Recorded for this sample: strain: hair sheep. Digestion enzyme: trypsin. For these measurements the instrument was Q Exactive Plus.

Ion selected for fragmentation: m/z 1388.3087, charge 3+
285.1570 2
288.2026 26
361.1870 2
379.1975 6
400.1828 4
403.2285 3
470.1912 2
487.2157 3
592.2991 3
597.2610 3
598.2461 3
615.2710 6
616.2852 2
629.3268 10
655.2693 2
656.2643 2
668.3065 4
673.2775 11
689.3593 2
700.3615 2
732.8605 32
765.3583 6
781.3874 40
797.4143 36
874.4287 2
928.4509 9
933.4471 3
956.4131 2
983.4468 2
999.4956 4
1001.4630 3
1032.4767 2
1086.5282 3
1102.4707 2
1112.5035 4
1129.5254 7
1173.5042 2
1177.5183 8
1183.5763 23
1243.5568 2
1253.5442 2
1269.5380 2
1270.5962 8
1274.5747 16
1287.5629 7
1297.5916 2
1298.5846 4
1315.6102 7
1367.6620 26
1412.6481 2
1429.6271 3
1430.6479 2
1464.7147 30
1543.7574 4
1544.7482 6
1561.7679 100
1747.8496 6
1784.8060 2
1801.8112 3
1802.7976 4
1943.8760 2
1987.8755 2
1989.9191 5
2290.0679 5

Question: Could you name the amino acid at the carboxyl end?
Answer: R, arginine.

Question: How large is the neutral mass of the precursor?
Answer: In daltons, 4161.904, from (m/z − 1.00728) × 3.

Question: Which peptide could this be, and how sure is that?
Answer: {"ANVDSQPSDSTANPWSSAGSTLNQWPPPSPSAMPAPEDLR": "near certain"}

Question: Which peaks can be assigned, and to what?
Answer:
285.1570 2 b3
288.2026 26 y2
361.1870 2 ?
379.1975 6 internal PPPS
400.1828 4 b4
403.2285 3 y3
470.1912 2 b5-NH3
487.2157 3 b5
592.2991 3 y11^2
597.2610 3 b6-H2O
598.2461 3 b6-NH3
615.2710 6 b6
616.2852 2 ?
629.3268 10 y5
655.2693 2 ?
656.2643 2 ?
668.3065 4 ?
673.2775 11 ?
689.3593 2 ?
700.3615 2 y6
732.8605 32 y14^2
765.3583 6 ?
781.3874 40 y15^2
797.4143 36 y7
874.4287 2 y16^2
928.4509 9 y8
933.4471 3 ?
956.4131 2 ?
983.4468 2 ?
999.4956 4 y9
1001.4630 3 ?
1032.4767 2 ?
1086.5282 3 y10
1102.4707 2 b11
1112.5035 4 ?
1129.5254 7 ?
1173.5042 2 b12
1177.5183 8 ?
1183.5763 23 y11
1243.5568 2 ?
1253.5442 2 ?
1269.5380 2 b13-H2O
1270.5962 8 y12
1274.5747 16 ?
1287.5629 7 ?
1297.5916 2 ?
1298.5846 4 ?
1315.6102 7 ?
1367.6620 26 y13
1412.6481 2 ?
1429.6271 3 ?
1430.6479 2 ?
1464.7147 30 y14
1543.7574 4 y15-H2O
1544.7482 6 y15-NH3
1561.7679 100 y15
1747.8496 6 y16
1784.8060 2 ?
1801.8112 3 ?
1802.7976 4 ?
1943.8760 2 ?
1987.8755 2 ?
1989.9191 5 ?
2290.0679 5 ?

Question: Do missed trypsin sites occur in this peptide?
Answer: Count: 0.